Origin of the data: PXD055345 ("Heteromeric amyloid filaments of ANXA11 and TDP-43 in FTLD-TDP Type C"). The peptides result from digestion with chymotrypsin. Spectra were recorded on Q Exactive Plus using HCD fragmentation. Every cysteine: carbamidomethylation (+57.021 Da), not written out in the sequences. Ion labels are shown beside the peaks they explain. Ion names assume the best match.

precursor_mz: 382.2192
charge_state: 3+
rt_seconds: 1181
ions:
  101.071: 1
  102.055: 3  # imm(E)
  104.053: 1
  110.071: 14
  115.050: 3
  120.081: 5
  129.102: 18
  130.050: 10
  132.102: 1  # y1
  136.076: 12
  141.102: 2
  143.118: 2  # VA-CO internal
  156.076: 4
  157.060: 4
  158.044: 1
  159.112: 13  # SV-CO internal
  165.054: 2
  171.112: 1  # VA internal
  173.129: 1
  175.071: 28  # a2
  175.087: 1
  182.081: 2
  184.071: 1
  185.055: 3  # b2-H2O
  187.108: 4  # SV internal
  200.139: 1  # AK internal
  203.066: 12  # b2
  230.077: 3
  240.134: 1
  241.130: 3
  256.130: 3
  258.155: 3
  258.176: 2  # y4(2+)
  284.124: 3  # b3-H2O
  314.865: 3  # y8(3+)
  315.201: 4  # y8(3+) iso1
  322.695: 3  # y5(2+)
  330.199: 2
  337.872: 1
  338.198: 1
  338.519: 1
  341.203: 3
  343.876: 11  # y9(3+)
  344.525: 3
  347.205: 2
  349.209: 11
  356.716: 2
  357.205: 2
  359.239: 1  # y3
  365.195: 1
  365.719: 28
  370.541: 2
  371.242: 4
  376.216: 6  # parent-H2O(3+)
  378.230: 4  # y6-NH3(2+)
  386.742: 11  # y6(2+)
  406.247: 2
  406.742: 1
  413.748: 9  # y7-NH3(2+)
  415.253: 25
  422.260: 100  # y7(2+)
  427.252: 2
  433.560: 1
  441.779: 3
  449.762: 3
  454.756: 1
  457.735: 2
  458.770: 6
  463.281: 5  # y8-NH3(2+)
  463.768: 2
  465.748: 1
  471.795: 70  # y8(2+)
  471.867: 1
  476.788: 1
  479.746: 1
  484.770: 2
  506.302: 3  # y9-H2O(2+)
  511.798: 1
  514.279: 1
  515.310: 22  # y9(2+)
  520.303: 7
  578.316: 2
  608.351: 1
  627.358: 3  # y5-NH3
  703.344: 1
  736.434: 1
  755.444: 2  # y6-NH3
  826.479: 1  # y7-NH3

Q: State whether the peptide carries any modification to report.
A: No.

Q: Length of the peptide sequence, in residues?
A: 10 amino acid residues.

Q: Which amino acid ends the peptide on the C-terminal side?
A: That is leucine or isoleucine (L/I).

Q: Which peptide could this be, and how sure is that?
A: DSVAKERARL (99%)